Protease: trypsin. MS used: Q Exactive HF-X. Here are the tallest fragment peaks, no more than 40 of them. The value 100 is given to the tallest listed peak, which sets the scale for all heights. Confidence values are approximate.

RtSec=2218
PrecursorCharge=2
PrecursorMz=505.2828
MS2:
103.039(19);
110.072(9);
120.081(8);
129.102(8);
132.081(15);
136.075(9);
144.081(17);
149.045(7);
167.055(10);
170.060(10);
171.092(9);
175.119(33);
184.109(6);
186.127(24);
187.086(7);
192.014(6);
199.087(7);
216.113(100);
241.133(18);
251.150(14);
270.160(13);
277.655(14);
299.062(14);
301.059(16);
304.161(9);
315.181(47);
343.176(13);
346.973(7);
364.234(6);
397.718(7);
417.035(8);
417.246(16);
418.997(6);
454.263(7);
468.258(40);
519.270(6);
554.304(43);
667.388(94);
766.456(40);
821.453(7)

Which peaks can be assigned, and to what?
110.07: imm H, 175.12: y_1, 216.11: a_1, 251.15: int(IH), 277.66: y_4^2+, 304.16: y_2, 315.18: a_2, 343.18: b_2, 364.23: int(IHI), 417.25: y_3, 554.30: y_4, 667.39: y_5, 766.46: y_6

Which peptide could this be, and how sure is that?
[+57.0215]-WVIHIER, 90%